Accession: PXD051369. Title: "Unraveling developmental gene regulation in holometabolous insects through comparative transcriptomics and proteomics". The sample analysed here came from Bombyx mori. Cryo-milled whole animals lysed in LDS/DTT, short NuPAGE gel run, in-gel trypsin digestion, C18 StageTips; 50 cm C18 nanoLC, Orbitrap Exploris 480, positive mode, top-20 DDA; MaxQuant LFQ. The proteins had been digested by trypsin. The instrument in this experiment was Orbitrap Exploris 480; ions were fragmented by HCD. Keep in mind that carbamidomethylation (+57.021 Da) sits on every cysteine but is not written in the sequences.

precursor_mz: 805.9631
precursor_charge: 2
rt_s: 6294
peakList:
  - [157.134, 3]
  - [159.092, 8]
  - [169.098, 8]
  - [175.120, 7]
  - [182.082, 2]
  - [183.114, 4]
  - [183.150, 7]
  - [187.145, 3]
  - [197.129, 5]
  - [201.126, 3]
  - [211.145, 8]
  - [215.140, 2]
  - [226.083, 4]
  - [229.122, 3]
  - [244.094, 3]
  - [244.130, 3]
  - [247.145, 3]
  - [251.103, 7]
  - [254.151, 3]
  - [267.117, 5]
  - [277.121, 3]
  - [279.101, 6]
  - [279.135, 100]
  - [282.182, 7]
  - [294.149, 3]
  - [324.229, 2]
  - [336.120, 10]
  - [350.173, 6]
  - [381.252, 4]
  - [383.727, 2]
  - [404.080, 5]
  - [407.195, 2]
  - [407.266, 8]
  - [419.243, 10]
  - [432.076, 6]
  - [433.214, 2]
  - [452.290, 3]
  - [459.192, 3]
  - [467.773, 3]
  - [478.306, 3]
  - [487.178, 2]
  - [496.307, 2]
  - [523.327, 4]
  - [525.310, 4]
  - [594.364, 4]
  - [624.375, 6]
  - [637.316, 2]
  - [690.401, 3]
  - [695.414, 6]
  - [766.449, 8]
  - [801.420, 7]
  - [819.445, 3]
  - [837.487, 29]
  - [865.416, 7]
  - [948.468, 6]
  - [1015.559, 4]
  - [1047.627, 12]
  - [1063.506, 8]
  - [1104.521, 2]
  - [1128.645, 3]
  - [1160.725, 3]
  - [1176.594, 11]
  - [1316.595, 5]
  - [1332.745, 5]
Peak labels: y1+ +Y = 182.08, y2+ +P = 279.14, y3+ +A = 350.17, b2+ +KD = 244.13, b5+ +PAL = 525.31, b6+ +V = 624.38, b7+ +A = 695.41, b8+ +A = 766.45, b8++ = 383.73, b9+ +A = 837.49, b9++ = 419.24, b10++ +P = 467.77, b11+ +L = 1047.63, y4-H2O+ = 433.21, internal-PA = 169.10, internal-PL-CO = 183.15, internal-IT-CO = 187.15, internal-IT-H2O = 197.13, internal-PL = 211.15, internal-IT = 215.14, internal-PAL = 282.18, internal-PLI = 324.23, internal-PALV = 381.25, internal-PALVA = 452.29, internal-PALVAA = 523.33
Proposed sequence: KDPALVAAAPLITAPY [99%]
Theoretical neutral mass: 1609.9079 Da; Error: +2.3 ppm; Intensity explained: 58%; Cleavages seen: 11 of 15; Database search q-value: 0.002; Protein: Putative cuticle protein (BmorCPR134, C0H6X6); Residues: 78-93; Precursor neutral mass: 1609.912 Da; Stretches of unproven order: K1-D2, P3-L5, I12-T13